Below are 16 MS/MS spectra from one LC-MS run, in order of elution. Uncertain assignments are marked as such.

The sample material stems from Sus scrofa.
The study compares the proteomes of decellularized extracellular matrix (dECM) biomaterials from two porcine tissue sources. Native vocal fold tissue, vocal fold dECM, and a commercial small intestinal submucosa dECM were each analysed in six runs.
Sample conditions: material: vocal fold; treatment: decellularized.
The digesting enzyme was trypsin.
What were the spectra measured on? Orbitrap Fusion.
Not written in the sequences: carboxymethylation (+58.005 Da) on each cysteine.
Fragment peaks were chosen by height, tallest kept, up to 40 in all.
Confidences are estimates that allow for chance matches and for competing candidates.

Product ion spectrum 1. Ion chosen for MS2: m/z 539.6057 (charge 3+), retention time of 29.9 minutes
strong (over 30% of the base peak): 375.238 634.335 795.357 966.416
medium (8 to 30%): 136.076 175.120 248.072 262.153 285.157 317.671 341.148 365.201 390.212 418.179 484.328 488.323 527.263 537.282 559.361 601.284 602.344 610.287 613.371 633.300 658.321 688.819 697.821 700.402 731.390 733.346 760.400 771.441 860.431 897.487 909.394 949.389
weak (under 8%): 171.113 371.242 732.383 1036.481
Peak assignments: 175.120 -> y1 +R; 602.344 -> y4 +WQL; 731.390 -> y5 +E; 860.431 -> y6 +E; 658.321 -> b5; 601.284 -> b9++
Rank 1: RKEDEVEEWQLR, 0.90

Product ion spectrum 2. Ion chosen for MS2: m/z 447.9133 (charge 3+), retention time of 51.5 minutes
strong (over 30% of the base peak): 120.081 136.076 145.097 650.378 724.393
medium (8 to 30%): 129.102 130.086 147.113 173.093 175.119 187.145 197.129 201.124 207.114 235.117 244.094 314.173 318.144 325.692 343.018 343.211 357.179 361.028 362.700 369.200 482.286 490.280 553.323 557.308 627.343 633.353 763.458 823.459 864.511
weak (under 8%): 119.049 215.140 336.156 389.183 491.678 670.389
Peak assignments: 175.119 -> y1 +R; 369.200 -> y3 +HG; 482.286 -> y4 +L; 553.323 -> y5 +A; 650.378 -> y6 +P; 325.692 -> y6++; 763.458 -> y7 +L; 864.511 -> y8 +T; 173.093 -> b2 +TA; 633.353 -> y6-NH3; 145.097 -> a2; 187.145 -> TL-CO internal; 197.129 -> TL-H2O internal; 215.140 -> TL internal; 318.144 -> SFT-H2O internal; 336.156 -> SFT internal; 120.081 -> immonium F
Rank 1: TAASFTLPALHGR, 0.99

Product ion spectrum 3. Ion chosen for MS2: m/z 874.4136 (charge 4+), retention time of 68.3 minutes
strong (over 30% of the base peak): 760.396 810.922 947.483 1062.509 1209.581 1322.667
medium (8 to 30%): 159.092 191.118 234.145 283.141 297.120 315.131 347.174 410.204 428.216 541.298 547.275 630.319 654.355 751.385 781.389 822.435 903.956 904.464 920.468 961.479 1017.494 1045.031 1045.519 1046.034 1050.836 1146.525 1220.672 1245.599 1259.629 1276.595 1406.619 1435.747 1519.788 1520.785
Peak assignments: 234.145 -> y2 +SK; 547.275 -> y5 +PTD; 781.389 -> y7 +PH; 1220.672 -> y11; 654.355 -> y12++ +S; 1519.788 -> y14 +PD; 760.396 -> y14++; 810.922 -> y15++ +T; 903.956 -> y16++ +W; 1045.031 -> y19++ +PAN; 347.174 -> b3 +AFQ; 1017.494 -> b9; 1146.525 -> b10 +E; 1245.599 -> b11 +V; 1406.619 -> b12 +C; 751.385 -> y14-H2O++; 191.118 -> a2; 283.141 -> PAN internal; 159.092 -> immonium W; 904.464 -> y16++ isotope; 1520.785 -> y14 isotope
Rank 1: AFQFVETHGEVCPANWTPDSPTIKPHPTDSK, 0.90

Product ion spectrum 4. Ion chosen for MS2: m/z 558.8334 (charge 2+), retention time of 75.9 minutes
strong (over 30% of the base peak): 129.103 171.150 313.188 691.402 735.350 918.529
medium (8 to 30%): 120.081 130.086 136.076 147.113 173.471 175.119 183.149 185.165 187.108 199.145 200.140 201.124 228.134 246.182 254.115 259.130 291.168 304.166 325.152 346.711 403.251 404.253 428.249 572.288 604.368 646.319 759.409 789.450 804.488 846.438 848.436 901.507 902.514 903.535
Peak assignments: 147.113 -> y1 +K; 291.168 -> y3 +GS; 404.253 -> y4 +L; 604.368 -> y6 +SL; 691.402 -> y7 +S; 804.488 -> y8 +I; 918.529 -> y9 +N; 199.145 -> b2 +VV; 313.188 -> b3 +N; 129.103 -> y1-H2O; 130.086 -> y1-NH3; 901.507 -> y9-NH3; 171.150 -> a2; 200.140 -> NI-CO internal; 201.124 -> IS internal; 228.134 -> NI internal; 902.514 -> y9-NH3 isotope
Rank 1: VVNISSLLGSK, 0.99

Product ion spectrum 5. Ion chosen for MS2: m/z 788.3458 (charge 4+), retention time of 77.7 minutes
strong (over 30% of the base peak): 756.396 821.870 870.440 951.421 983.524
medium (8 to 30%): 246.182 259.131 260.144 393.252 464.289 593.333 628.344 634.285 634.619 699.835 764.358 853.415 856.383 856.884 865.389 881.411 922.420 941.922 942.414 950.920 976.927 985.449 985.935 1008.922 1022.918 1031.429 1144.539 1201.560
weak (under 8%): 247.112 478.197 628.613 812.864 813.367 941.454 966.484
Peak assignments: 246.182 -> y2 +VK; 393.252 -> y3 +F; 464.289 -> y4 +A; 593.333 -> y5 +E; 756.396 -> y6 +Y; 870.440 -> y7 +N; 983.524 -> y8 +I; 1144.539 -> y9 +C; 1201.560 -> y10 +G; 853.415 -> y7-NH3; 478.197 -> NYEA internal
Rank 1: (ac)-MKEEEVEALM(ox)AGQEDSNGCINYEAFVK, 0.55; alternatively (ac)-M(ox)KEEEVEALMAGQEDSNGCINYEAFVK, 0.30

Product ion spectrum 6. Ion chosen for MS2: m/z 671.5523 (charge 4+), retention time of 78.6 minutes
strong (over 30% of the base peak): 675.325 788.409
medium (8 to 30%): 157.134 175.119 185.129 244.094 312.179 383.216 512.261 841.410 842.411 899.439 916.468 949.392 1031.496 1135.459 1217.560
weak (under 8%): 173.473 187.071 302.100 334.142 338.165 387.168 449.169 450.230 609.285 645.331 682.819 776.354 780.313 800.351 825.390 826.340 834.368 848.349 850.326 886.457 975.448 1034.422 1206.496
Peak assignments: 175.119 -> y1 +R; 312.179 -> y2 +H; 383.216 -> y3 +A; 512.261 -> y4 +E; 675.325 -> y5 +Y; 338.165 -> y5++; 788.409 -> y6 +I; 916.468 -> y7 +Q; 1031.496 -> y8 +D; 1217.560 -> y10 +GE; 609.285 -> y10++; 682.819 -> y11++ +F; 825.390 -> y14++ +VGE; 975.448 -> y16++ +HY; 185.129 -> b2 +LA; 899.439 -> y7-NH3; 157.134 -> a2; 187.071 -> GE internal; 244.094 -> DQ internal; 302.100 -> GED internal; 334.142 -> GEF internal; 449.169 -> FGED internal
Rank 1: LATTCWHYVGEFGEDQIYEAHR, 0.99

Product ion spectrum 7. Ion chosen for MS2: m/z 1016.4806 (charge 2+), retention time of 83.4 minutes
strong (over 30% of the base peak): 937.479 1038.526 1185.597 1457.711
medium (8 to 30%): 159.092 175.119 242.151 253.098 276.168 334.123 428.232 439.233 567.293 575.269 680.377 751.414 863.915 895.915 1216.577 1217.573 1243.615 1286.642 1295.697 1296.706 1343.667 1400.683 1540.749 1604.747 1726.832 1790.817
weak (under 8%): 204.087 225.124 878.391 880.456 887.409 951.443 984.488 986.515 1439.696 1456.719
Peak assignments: 175.119 -> y1 +R; 276.168 -> y2 +T; 439.233 -> y3 +Y; 567.293 -> y4 +Q; 680.377 -> y5 +L; 751.414 -> y6 +A; 880.456 -> y7 +E; 937.479 -> y8 +G; 1038.526 -> y9 +T; 1185.597 -> y10 +F; 1286.642 -> y11 +T; 1343.667 -> y12 +G; 1400.683 -> y13 +G; 1457.711 -> y14 +G; 1604.747 -> y15 +M(ox); 1790.817 -> y16 +W; 895.915 -> y16++; 242.151 -> b2 +LQ; 428.232 -> b3 +W; 575.269 -> b4 +M(ox); 1439.696 -> y14-H2O; 1540.749 -> y15-CH4SO; 1726.832 -> y16-CH4SO; 863.915 -> y16-CH4SO++; 887.409 -> y16-NH3++; 225.124 -> b2-NH3; 984.488 -> parent-CH4SO++; 334.123 -> WM(ox) internal; 159.092 -> immonium W
Rank 1: LQWM(ox)GGGTFTGEALQYTR, 0.99

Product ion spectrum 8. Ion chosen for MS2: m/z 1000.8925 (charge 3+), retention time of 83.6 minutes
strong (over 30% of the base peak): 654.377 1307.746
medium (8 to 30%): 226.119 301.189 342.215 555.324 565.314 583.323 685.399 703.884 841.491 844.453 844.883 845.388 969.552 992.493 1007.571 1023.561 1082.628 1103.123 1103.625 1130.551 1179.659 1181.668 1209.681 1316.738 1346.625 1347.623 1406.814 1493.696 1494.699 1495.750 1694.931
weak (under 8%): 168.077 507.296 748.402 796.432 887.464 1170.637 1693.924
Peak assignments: 301.189 -> y3 +PGK; 685.399 -> y8; 841.491 -> y10 +GV; 969.552 -> y12 +GA; 1082.628 -> y13 +L; 1307.746 -> y15 +PQ; 654.377 -> y15++; 1406.814 -> y16 +V; 1103.123 -> y26++; 1209.681 -> y29++ +GGV; 583.323 -> b8; 796.432 -> b11 +GGV; 1023.561 -> b14 +GGL; 1179.659 -> b16 +GV; 1693.924 -> b22; 565.314 -> b8-H2O; 555.324 -> a8; 226.119 -> PQ internal; 1103.625 -> y26++ isotope; 1694.931 -> b22 isotope
Rank 1: AGAGLGGVGGVGGLGVSTGAVVPQLGAGVGAGAKPGK, 0.90

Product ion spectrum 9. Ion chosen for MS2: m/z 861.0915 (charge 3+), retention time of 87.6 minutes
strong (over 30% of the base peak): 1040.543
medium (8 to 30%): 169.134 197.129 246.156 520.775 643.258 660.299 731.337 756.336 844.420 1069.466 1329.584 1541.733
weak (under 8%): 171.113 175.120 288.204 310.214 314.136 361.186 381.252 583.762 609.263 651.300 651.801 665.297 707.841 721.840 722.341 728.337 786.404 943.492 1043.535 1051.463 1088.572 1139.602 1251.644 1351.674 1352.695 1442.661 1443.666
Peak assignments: 175.120 -> y1 +R; 246.156 -> y2 +A; 361.186 -> y3 +D; 660.299 -> y6 +PSD; 731.337 -> y7 +A; 844.420 -> y8 +I; 943.492 -> y9 +V; 1040.543 -> y10 +P; 520.775 -> y10++; 1139.602 -> y11 +V; 643.258 -> b5; 756.336 -> b6 +I; 1069.466 -> b9 +PES; 583.762 -> b10++ +P; 1329.584 -> b11 +Y; 665.297 -> b11++; 1442.661 -> b12 +L; 721.840 -> b12++; 1541.733 -> b13 +V; 1051.463 -> b9-H2O; 728.337 -> a6; 169.134 -> VP-CO internal; 197.129 -> VP internal; 310.214 -> LVP internal; 314.136 -> PES internal; 381.252 -> PVIA internal; 722.341 -> b12++ isotope; 1443.666 -> b12 isotope
Rank 1: FNDEHIPESPYLVPVIAPSDDAR, 0.99

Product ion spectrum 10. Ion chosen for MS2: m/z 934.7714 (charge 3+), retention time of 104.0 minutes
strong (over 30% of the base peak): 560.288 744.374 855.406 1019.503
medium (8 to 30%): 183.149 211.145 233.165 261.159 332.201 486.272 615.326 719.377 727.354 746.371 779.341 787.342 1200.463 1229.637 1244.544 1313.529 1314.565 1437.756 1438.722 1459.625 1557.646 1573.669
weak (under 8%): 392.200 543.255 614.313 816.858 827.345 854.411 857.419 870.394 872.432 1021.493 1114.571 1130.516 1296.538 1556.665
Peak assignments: 392.200 -> y3 +MNK; 560.288 -> y5 +PA; 744.374 -> y7 +PS; 872.432 -> y8 +Q; 1019.503 -> y9 +F; 1229.637 -> y11 +PL; 615.326 -> y11++; 261.159 -> b2 +FI; 1244.544 -> b10; 1459.625 -> b12 +SQ; 1573.669 -> b13 +N; 787.342 -> b13++; 543.255 -> y5-NH3; 727.354 -> y7-NH3; 854.411 -> y8-H2O; 855.406 -> y8-NH3; 1114.571 -> y10-H2O; 1556.665 -> b13-NH3; 827.345 -> b14-NH3++; 233.165 -> a2; 183.149 -> PL-CO internal; 211.145 -> PL internal; 486.272 -> PLFQ internal
Rank 1: FIIDGWHEMDSQNPLFQPSPAMNK, 0.90

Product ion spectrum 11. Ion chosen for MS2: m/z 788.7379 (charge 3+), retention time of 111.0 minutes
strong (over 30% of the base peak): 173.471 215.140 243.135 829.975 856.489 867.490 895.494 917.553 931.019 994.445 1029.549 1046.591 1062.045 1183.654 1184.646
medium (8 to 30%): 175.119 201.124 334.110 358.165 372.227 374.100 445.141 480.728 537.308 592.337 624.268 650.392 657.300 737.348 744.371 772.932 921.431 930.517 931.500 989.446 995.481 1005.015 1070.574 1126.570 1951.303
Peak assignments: 537.308 -> y4; 650.392 -> y5 +L; 917.553 -> y8 +PAV; 1046.591 -> y9 +E; 1183.654 -> y10 +H; 592.337 -> y10++; 772.932 -> y13++ +TFL; 930.517 -> y16++ +AML; 243.135 -> b2 +IE; 358.165 -> b3 +D; 215.140 -> a2; 334.110 -> DM(ox)A internal; 931.019 -> y16++ isotope
Rank 1: IEDM(ox)AMLTFLHEPAVLYNLK, 0.80; alternatively IEDMAM(ox)LTFLHEPAVLYNLK, 0.05

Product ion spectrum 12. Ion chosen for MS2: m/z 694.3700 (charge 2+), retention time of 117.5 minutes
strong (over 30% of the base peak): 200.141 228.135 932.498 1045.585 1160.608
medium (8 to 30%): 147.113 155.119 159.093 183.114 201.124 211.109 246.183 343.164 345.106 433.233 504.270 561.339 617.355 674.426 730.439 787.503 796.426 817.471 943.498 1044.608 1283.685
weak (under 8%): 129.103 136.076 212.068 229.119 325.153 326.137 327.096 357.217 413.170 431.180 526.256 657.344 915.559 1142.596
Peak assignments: 932.498 -> y8; 1045.585 -> y9 +L; 1160.608 -> y10 +D; 228.135 -> b2 +QV; 343.164 -> b3 +D; 1142.596 -> y10-H2O; 211.109 -> b2-NH3; 325.153 -> b3-H2O; 326.137 -> b3-NH3; 200.141 -> a2; 183.114 -> LS-H2O internal; 201.124 -> LS internal; 229.119 -> DL internal
Rank 1: QVDLHPEPLSPR, 0.90

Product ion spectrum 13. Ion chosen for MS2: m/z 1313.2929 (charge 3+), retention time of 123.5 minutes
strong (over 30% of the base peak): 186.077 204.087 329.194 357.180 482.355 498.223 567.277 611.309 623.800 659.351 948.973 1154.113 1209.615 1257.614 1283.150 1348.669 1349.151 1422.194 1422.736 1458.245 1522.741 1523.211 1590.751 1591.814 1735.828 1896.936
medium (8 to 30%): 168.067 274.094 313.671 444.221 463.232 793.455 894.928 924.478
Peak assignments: 659.351 -> y5; 1896.936 -> y16; 948.973 -> y16++; 1154.113 -> y20++; 1283.150 -> y22++ +EE; 1348.669 -> y23++ +M; 1422.194 -> y24++ +F; 357.180 -> b3 +LNE; 1590.751 -> b27++; 1209.615 -> y21-H2O++; 567.277 -> b5-H2O
Rank 1: LNEIDFYEAFMEEPVTIPDKPNSEEEIVHFVEK, 0.90

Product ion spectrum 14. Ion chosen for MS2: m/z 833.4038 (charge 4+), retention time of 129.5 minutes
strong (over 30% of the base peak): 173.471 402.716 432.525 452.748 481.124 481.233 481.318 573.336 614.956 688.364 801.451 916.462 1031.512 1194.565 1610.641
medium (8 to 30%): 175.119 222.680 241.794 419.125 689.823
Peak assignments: 175.119 -> y1 +R; 573.336 -> y5; 688.364 -> y6 +D; 801.451 -> y7 +I; 1031.512 -> y9 +DD; 1194.565 -> y10 +Y
Rank 1: TEEKPIFSLDTVASAESMSIYDDIDADVLR, 0.60

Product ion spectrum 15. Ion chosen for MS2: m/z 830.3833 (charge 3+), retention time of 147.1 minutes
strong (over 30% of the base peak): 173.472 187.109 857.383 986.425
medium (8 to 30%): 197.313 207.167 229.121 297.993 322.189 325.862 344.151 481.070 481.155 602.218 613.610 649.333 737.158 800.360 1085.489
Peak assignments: 322.189 -> y2 +FR; 800.360 -> y6; 857.383 -> y7 +G; 986.425 -> y8 +E; 1085.489 -> y9 +V; 344.151 -> b3 +DVE; 187.109 -> a2; 229.121 -> VE internal
Rank 1: DVEDLQFTVEDLVEGGEYEFR, 0.90

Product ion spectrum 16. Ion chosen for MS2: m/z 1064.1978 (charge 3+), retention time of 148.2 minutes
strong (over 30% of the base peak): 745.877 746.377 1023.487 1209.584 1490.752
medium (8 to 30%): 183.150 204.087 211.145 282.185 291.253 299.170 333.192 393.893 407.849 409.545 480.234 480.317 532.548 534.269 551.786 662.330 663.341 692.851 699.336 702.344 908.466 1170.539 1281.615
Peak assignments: 333.192 -> y2 +WK; 534.269 -> y4 +SN; 662.330 -> y5 +Q; 908.466 -> y7 +FV; 1023.487 -> y8 +D; 1209.584 -> y9 +W; 1490.752 -> y12 +PLA; 745.877 -> y12++; 699.336 -> b7-H2O; 183.150 -> PL-CO internal; 211.145 -> PL internal; 282.185 -> PLA internal; 299.170 -> IGQ internal; 746.377 -> y12++ isotope
Rank 1: QDATSTINSIASNVIGQPLAWDFVQSNWK, 0.90